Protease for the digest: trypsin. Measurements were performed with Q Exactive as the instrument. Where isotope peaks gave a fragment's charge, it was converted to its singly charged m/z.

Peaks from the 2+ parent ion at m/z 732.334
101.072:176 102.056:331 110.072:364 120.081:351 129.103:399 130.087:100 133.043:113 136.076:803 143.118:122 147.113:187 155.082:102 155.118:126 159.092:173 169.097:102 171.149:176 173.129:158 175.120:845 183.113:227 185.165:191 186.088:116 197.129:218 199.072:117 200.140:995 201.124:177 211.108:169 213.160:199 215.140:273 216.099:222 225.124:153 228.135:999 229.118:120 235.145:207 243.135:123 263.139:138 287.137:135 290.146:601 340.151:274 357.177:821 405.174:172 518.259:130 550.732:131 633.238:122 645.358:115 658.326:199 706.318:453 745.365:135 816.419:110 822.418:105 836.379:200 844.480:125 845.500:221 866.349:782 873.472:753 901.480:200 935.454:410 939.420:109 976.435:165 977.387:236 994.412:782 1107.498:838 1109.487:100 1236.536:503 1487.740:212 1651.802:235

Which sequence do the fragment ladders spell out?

Neutral mass 1462.653 Da (precursor m/z 732.334, 2+).

The y ladder begins at 19.018 (water plus a proton) and is read from the C-terminus:
y1 175.120: +156.102 = R
y2 290.146: +115.026 = D
y3 405.174: +115.028 = D
y4 518.259: +113.085 = L/I
y6 706.318: +188.059 = a gap that could be G + M
y7 866.349: +160.031 = C(+57.02)
y8 994.412: +128.063 = Q
y9 1107.498: +113.086 = L/I
y10 1236.536: +129.038 = E
Going from the last y ion to the whole peptide (MH+): 227.12 = a gap that could be A + R, or L/I + N, or Q + V

b series read N-terminus first; origin at a proton (1.007):
b2 228.135: +227.128 = a gap that could be A + R, or L/I + N, or Q + V
b3 357.177: +129.042 = E

The steps fix [227.128]ELQC(+57.02)[188.059]LDDR, where a mass stands for residues that they leave open. L is written for L/I.

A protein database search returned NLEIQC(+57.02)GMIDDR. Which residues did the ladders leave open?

Gap 227.128 -> NL (227.127)
Gap 188.059 -> GM (188.062)
Calculated mass 1462.654 Da; observed 1462.653 Da.

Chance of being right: 0.99
Interpreted peaks:
| m/z | ion |
|---|---|
| 101.072 | Q immonium |
| 102.056 | E immonium |
| 133.043 | C(cam) immonium |
| 175.120 | y1 |
| 200.140 | a2 |
| 201.124 | ID-CO internal |
| 211.108 | b2-NH3 |
| 215.140 | LE-CO internal |
| 225.124 | LE-H2O internal |
| 228.135 | b2 |
| 229.118 | ID internal |
| 243.135 | LE internal |
| 290.146 | y2 |
| 340.151 | b3-NH3 |
| 357.177 | b3 |
| 405.174 | y3 |
| 518.259 | y4 |
| 706.318 | y6 |
| 866.349 | y7 |
| 977.387 | y8-NH3 |
| 994.412 | y8 |
| 1107.498 | y9 |
| 1236.536 | y10 |